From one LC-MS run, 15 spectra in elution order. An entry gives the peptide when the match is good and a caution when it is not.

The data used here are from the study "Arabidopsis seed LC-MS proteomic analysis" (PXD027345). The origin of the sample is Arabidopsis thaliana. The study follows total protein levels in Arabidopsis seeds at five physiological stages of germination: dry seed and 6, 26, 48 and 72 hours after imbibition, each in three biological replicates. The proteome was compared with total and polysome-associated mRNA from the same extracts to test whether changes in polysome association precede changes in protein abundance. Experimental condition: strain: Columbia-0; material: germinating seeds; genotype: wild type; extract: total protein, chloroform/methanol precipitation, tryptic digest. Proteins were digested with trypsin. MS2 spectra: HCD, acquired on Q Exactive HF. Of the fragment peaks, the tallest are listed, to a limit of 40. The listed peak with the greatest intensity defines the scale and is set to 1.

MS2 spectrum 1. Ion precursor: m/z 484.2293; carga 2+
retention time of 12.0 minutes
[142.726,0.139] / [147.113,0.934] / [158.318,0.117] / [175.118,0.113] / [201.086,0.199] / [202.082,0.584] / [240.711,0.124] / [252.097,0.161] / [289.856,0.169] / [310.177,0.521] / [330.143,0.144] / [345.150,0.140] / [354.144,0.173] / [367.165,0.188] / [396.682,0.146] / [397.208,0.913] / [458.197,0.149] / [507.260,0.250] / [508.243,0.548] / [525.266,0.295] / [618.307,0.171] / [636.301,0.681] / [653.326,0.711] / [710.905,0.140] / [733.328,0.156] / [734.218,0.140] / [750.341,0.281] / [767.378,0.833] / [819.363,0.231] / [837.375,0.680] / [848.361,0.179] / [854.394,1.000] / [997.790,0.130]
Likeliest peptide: (ac)-ASNQQSYK, 0.99
Modifications: acetylation on the N-terminus
Formula: C40H62N12O16
Explained intensity: 77%
Fragment ions: 854.394: y7 | 147.113: y1 | 397.208: y3 | 767.378: y6 | 653.326: y5 | 636.301: y5-NH3 | 837.375: y7-NH3 | 202.082: int SN | 508.243: y4-NH3 | 310.177: y2 | 525.266: y4 | 750.341: y6-NH3 | 507.260: y4-H2O | 201.086: b2 | 458.197: int SNQQ | 330.143: int SNQ

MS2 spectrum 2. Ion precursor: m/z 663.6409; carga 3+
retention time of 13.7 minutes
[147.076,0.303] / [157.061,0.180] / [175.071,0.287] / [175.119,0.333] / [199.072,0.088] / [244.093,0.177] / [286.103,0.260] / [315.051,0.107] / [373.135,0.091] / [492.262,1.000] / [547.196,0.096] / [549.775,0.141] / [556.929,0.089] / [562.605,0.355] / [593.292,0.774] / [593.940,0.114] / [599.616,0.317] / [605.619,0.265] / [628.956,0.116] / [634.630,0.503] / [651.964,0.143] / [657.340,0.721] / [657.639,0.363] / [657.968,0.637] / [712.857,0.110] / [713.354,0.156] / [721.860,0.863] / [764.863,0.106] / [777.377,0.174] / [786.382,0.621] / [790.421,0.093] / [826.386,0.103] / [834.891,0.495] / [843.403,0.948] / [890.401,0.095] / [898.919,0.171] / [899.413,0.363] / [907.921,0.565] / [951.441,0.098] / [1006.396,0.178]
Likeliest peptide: SSENEEKSDTWHRVER, 0.99
Modifications: none
Formula: C81H125N27O32
Explained intensity: 89%
Fragment ions: 492.262: y7++ | 843.403: y13++ | 721.860: y11++ | 593.292: y9++ | 657.340: y10++ | 657.968: p-NH3+++ | 786.382: y12++ | 907.921: y14++ | 634.630: y15+++ | 834.891: y13-NH3++ | 657.639: p-H2O+++ | 899.413: y14-NH3++ | 562.605: y13+++ | 175.119: y1 | 147.076: a2 | 175.071: b2 | 605.619: y14+++ | 286.103: b3-H2O | 157.061: b2-H2O | 1006.396: b9 | 244.093: int EN | 777.377: y12-H2O++ | 898.919: y14-H2O++ | 713.354: y11-NH3++ | 549.775: y8++ | 712.857: y11-H2O++ | 951.441: y15++ | 547.196: b5 | 373.135: int ENE

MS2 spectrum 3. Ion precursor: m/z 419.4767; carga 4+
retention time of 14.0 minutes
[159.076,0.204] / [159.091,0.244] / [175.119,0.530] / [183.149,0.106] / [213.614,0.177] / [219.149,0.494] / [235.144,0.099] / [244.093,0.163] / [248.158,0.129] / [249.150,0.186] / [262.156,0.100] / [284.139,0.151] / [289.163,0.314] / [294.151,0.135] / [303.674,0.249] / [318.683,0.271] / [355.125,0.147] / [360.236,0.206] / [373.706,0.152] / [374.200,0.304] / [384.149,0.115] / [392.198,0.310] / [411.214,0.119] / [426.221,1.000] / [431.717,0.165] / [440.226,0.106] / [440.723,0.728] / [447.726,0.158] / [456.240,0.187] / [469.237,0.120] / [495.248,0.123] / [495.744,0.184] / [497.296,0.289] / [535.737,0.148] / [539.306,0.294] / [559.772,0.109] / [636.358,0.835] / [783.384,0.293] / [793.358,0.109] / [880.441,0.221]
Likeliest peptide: KKPWQQDQPLHNR, 0.99
Modifications: none
Formula: C74H115N25O20
Explained intensity: 53%
Fragment ions: 426.221: y3 | 636.358: y5 | 175.119: y1 | 289.163: y2 | 374.200: y6-NH3++ | 539.306: y4 | 318.683: y5++ | 159.091: imm(W) | 456.240: b7++ | 495.744: y8-NH3++ | 213.614: y3++ | 244.093: int QD | 447.726: b7-NH3++ | 284.139: int PW | 495.248: y8-H2O++ | 559.772: y9-NH3++ | 440.226: y7++ | 262.156: b4-NH3++

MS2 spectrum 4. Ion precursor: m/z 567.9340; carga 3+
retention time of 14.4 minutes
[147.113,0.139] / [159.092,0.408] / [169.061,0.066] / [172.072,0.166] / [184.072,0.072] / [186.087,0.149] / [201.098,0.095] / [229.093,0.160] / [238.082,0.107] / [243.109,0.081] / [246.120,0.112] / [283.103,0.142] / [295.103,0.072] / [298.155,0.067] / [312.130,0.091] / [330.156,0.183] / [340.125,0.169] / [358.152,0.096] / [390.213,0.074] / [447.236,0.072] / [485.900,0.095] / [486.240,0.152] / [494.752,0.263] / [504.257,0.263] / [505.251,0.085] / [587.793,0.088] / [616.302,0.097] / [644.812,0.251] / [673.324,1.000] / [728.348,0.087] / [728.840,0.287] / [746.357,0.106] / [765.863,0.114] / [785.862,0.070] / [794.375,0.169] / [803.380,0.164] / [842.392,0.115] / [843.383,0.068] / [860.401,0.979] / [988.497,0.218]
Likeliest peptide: GGGGQGGGWKGGGGQGGGWK, 0.99
Modifications: none
Formula: C72H104N26O23
Explained intensity: 84%
Fragment ions: 673.324: y15++ | 860.401: y10 | 159.092: imm(W) | 728.840: y16-NH3++ | 494.752: y11++ | 504.257: y5 | 644.812: y14++ | 988.497: y11 | 340.125: b5-NH3 | 794.375: y18++ | 172.072: b3 | 803.380: y9 | 229.093: b4 | 486.240: y11-NH3++ | 186.087: int GQ | 147.113: y1 | 842.392: b10 | 765.863: y17++ | 746.357: y8 | 616.302: y13++ | 358.152: int GGGW | 201.098: a4 | 587.793: y12++ | 243.109: int GGQ | 390.213: y3 | 447.236: y4 | 785.862: y18-NH3++ | 843.383: y10-NH3

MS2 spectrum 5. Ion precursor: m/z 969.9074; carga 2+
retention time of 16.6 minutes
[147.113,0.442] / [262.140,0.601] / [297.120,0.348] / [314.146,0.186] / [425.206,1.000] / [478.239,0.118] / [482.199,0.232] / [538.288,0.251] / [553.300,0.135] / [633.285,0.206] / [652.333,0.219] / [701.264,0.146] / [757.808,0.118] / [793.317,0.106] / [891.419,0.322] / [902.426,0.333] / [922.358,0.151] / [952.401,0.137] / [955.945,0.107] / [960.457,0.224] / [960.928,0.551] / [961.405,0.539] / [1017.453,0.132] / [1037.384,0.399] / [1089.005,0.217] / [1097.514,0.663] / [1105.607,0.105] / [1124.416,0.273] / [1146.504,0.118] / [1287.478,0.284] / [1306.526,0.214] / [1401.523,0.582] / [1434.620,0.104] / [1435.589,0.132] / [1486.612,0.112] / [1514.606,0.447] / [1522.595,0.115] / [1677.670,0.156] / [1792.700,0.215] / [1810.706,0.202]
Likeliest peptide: GSGSSEC(cam)EDSYNIYDKK, 0.55
Fragment ions: 961.405: p-NH3++ | 147.113: y1 | 1792.700: b16 | 553.300: y4 | 1434.620: y11

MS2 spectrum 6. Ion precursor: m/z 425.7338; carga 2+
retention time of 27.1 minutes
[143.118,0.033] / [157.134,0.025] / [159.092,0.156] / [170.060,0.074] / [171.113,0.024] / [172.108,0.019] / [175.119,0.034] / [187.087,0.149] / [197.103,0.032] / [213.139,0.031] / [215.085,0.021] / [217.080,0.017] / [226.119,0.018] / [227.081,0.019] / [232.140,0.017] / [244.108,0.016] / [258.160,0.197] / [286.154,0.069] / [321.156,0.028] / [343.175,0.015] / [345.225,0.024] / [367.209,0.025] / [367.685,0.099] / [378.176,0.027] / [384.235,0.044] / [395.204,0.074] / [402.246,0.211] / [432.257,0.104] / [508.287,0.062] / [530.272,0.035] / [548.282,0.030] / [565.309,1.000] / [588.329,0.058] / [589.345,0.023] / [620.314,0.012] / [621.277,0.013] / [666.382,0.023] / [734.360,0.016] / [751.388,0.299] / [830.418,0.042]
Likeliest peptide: VWGIGRY, 0.99
Modifications: none
Formula: C41H59N11O9
Explained intensity: 68%
Fragment ions: 565.309: y5 | 751.388: y6 | 258.160: a2 | 159.092: imm(W) | 367.685: y6-NH3++ | 395.204: y3 | 286.154: b2 | 508.287: y4 | 384.235: int GIGR | 143.118: int GI-CO | 548.282: y5-NH3 | 321.156: y2-NH3 | 378.176: y3-NH3 | 171.113: int GI | 734.360: y6-NH3 | 244.108: int WG | 343.175: b3

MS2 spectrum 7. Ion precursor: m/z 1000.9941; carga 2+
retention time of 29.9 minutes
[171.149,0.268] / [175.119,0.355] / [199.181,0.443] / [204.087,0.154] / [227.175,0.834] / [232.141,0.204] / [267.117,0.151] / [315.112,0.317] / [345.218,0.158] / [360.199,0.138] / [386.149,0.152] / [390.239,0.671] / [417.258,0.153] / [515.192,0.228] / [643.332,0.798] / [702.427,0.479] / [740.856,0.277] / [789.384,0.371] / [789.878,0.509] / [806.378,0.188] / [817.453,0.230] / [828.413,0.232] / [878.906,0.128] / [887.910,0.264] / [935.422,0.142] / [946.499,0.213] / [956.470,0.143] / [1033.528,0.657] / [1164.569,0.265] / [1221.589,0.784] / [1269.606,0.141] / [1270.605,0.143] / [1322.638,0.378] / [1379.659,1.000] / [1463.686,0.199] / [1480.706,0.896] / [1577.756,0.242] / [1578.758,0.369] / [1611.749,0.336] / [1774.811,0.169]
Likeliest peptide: LLYMTGTGMSEDTALNKR, 0.99
Modifications: none
Formula: C84H141N23O29S2
Explained intensity: 65%
Fragment ions: 1379.659: y13 | 1480.706: y14 | 227.175: b2 | 1221.589: y11 | 390.239: b3 | 1033.528: y9 | 702.427: y6 | 199.181: a2 | 1322.638: y12 | 175.119: y1 | 1611.749: y15 | 740.856: y14++ | 1164.569: y10 | 887.910: y16++ | 817.453: y7 | 946.499: y8 | 1463.686: y14-NH3 | 806.378: y15++ | 1774.811: y16 | 417.258: y3 | 878.906: y16-H2O++

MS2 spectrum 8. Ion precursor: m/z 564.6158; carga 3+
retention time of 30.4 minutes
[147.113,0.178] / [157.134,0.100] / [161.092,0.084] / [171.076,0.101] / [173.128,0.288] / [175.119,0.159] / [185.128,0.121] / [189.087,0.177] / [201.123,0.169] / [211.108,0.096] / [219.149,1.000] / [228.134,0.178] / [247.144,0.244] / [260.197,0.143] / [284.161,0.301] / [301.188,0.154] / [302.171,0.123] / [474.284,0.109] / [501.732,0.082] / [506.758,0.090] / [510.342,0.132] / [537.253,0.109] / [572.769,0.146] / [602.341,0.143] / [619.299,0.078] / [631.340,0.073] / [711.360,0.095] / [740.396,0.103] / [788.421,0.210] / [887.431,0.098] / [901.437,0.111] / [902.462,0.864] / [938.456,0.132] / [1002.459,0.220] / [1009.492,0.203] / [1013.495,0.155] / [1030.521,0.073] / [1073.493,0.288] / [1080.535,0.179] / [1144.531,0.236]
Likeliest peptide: FVTSLAADM(ox)DDHILK, 0.99
Modifications: oxidation on M9
Formula: C74H118N18O25S
Explained intensity: 52%
Fragment ions: 219.149: a2 | 284.161: int TSL-H2O | 1073.493: y9 | 247.144: b2 | 1144.531: y10 | 1002.459: y8 | 1009.492: y9-CH4SO | 1080.535: y10-CH4SO | 147.113: y1 | 572.769: y10++ | 260.197: y2 | 510.342: y4 | 938.456: y8-CH4SO | 302.171: int TSL | 537.253: y9++ | 740.396: y6 | 887.431: y7 | 501.732: y8++

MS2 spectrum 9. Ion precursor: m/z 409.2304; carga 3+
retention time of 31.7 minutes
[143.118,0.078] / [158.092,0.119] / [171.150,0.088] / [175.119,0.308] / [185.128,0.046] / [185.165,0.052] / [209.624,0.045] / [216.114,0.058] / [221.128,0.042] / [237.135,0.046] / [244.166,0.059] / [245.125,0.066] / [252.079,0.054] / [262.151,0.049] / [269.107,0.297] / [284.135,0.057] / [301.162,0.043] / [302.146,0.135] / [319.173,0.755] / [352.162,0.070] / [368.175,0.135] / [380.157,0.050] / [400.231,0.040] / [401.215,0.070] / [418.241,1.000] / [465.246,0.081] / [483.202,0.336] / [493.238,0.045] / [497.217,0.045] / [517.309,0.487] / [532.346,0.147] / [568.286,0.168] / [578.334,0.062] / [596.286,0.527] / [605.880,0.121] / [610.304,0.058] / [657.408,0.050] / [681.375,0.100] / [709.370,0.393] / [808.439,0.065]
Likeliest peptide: MHVDLLVVGSR, 0.99
Modifications: none
Formula: C53H92N16O15S
Explained intensity: 80%
Fragment ions: 418.241: y4 | 319.173: y3 | 596.286: b5 | 517.309: y5 | 709.370: b6 | 483.202: b4 | 175.119: y1 | 269.107: b2 | 368.175: b3 | 302.146: y3-NH3 | 158.092: y1-NH3 | 681.375: a6 | 465.246: int HVDL | 401.215: y4-NH3 | 352.162: int HVD | 245.125: y2-NH3 | 808.439: b7 | 262.151: y2 | 237.135: int HV | 209.624: y4++ | 301.162: y3-H2O | 400.231: y4-H2O

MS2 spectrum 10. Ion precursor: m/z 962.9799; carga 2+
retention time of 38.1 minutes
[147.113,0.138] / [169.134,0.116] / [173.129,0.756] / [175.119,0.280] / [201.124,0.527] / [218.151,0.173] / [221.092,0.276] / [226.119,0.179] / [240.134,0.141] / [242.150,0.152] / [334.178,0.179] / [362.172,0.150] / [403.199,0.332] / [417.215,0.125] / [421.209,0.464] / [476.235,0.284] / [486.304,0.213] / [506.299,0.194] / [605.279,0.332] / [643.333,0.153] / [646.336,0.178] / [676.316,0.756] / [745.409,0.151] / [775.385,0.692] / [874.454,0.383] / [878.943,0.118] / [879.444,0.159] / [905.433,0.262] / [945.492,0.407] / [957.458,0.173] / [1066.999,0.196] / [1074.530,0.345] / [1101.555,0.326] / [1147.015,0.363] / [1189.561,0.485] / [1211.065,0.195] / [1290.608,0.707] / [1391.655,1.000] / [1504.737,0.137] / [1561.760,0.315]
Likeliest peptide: SIYGLTTDEAVVAEEEAK, 0.99
Modifications: none
Formula: C83H133N19O33
Explained intensity: 69%
Fragment ions: 1391.655: y13 | 173.129: a2 | 676.316: y6 | 1290.608: y12 | 775.385: y7 | 201.124: b2 | 1189.561: y11 | 421.209: b4 | 945.492: y9 | 874.454: y8 | 1074.530: y10 | 403.199: b4-H2O | 605.279: y5 | 1561.760: y15 | 476.235: y4 | 221.092: int YG | 334.178: int IYG | 218.151: y2 | 147.113: y1 | 1504.737: y14

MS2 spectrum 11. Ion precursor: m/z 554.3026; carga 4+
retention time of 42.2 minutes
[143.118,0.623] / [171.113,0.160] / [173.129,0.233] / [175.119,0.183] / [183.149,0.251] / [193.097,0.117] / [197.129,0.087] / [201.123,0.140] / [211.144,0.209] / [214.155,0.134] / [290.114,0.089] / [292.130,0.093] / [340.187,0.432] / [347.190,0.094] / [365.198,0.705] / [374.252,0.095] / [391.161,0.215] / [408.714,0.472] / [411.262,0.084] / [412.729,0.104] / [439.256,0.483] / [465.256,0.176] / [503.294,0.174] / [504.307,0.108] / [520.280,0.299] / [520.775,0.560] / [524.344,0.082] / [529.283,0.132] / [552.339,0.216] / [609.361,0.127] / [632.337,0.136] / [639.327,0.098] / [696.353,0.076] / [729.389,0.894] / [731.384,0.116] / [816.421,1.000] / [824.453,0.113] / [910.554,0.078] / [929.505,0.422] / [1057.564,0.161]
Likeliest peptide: GLPLEVITNGYQISPEEAKR, 0.99
Modifications: none
Formula: C98H160N26O32
Explained intensity: 86%
Fragment ions: 816.421: y7 | 729.389: y6 | 365.198: y6++ | 143.118: a2 | 520.775: y9-NH3++ | 439.256: int PLEV | 408.714: y7++ | 340.187: int PLE | 929.505: y8 | 520.280: y9-H2O++ | 183.149: int LP-CO | 173.129: int IS-CO | 552.339: int PLEVI | 211.144: int LP | 175.119: y1 | 465.256: y8++ | 503.294: y4 | 1057.564: y9 | 171.113: b2 | 201.123: int IS | 632.337: y5 | 529.283: y9++ | 609.361: b6 | 639.327: y11++ | 374.252: y3 | 292.130: int YQ | 696.353: y12++

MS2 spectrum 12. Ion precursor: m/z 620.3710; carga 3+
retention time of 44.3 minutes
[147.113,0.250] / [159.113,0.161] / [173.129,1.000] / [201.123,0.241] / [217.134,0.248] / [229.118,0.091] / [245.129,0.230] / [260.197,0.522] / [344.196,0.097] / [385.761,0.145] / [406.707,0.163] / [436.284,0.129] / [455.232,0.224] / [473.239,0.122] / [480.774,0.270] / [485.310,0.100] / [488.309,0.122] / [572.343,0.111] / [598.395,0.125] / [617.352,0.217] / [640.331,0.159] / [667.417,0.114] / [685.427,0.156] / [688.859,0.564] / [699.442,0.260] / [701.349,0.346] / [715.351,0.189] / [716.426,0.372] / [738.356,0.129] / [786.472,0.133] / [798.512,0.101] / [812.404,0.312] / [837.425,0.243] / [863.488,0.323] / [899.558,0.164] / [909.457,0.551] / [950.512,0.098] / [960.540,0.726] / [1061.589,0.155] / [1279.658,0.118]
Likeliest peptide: SIKDKLITPFVELDIK, 0.99
Modifications: none
Formula: C87H147N19O25
Explained intensity: 62%
Fragment ions: 173.129: a2 | 960.540: y8 | 260.197: y2 | 716.426: y6 | 701.349: int PFVELD | 863.488: y7 | 480.774: y8++ | 147.113: y1 | 217.134: int PF-CO | 201.123: b2 | 245.129: int PF | 617.352: y5 | 899.558: b8 | 685.427: b6 | 1061.589: y9 | 488.309: y4 | 473.239: int PFVE | 667.417: b6-H2O | 572.343: b5 | 798.512: b7 | 485.310: int IKDK | 344.196: int PFV | 229.118: int VE

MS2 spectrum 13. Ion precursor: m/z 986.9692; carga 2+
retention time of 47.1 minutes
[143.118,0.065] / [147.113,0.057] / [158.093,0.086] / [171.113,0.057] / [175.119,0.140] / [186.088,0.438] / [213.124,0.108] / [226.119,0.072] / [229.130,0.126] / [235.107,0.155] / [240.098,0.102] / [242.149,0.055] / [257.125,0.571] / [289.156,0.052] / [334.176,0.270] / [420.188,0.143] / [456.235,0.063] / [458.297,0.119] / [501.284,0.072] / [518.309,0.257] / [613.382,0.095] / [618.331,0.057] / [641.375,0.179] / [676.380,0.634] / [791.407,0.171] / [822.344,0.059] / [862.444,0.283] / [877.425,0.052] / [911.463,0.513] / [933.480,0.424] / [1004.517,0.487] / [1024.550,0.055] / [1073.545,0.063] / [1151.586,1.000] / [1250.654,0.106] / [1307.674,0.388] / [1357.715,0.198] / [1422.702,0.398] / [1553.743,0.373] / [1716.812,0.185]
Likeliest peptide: NAAYMDGVFAAADGTPFVR, 0.99
Modifications: none
Formula: C88H129N23O27S
Explained intensity: 76%
Fragment ions: 1151.586: y11 | 676.380: y6 | 257.125: b3 | 1004.517: y10 | 186.088: b2 | 933.480: y9 | 1422.702: y14 | 1307.674: y13 | 1553.743: y15 | 862.444: y8 | 518.309: y4 | 1716.812: y16 | 791.407: y7 | 235.107: int AY | 420.188: b4 | 175.119: y1 | 229.130: a3 | 1250.654: y12 | 240.098: b3-NH3 | 158.093: a2 | 501.284: y4-NH3 | 822.344: b8

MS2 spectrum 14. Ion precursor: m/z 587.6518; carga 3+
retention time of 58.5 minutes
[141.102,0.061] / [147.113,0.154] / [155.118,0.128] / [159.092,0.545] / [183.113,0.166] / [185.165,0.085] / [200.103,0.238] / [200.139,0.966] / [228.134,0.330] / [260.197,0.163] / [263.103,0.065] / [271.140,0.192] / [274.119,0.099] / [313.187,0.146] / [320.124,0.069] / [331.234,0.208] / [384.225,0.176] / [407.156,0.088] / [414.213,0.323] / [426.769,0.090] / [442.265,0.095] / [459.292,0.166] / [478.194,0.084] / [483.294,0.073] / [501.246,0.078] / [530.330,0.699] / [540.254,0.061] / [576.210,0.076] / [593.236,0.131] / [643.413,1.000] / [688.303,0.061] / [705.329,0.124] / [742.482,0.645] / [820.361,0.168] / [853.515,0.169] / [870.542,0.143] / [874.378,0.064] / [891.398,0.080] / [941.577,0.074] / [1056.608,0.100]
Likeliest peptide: NLWSGFDAQVIAQALK, 0.99
Modifications: none
Formula: C81H125N21O23
Explained intensity: 89%
Fragment ions: 643.413: y6 | 200.139: a2 | 530.330: y5 | 742.482: y7 | 159.092: imm(W) | 228.134: b2 | 414.213: b3 | 200.103: int AQ | 331.234: y3 | 271.140: int AQA | 384.225: int IAQA | 853.515: y8-NH3 | 820.361: b7 | 459.292: y4 | 260.197: y2 | 147.113: y1 | 313.187: int IAQ | 870.542: y8 | 705.329: b6 | 1056.608: y10 | 274.119: int WS | 442.265: y4-NH3 | 407.156: int SGFD | 891.398: b8 | 501.246: b4 | 941.577: y9 | 320.124: int GFD | 263.103: int FD | 874.378: b8-NH3 | 540.254: b5-H2O | 688.303: b6-NH3

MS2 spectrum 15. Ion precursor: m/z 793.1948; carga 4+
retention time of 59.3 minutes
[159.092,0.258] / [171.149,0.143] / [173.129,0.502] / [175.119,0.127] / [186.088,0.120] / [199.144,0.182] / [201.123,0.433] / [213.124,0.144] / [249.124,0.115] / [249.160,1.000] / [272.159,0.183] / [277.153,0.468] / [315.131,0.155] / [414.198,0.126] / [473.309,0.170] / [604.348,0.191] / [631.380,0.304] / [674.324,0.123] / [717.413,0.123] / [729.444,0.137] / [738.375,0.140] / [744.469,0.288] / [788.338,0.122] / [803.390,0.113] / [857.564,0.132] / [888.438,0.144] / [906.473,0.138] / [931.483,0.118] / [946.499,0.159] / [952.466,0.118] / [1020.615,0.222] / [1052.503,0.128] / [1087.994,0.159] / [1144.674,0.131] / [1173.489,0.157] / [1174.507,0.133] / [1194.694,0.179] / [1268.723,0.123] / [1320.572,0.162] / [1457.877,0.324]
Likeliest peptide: YLAGETFTLTDLHHIPVIQYLLGTPTKK, 0.90
Modifications: none
Formula: C149H233N35O41
Explained intensity: 38%
Fragment ions: 249.160: a2 | 277.153: b2 | 1457.877: y13 | 631.380: y6 | 744.469: y7 | 1020.615: y9 | 1194.694: y21++ | 473.309: y4 | 729.444: y13++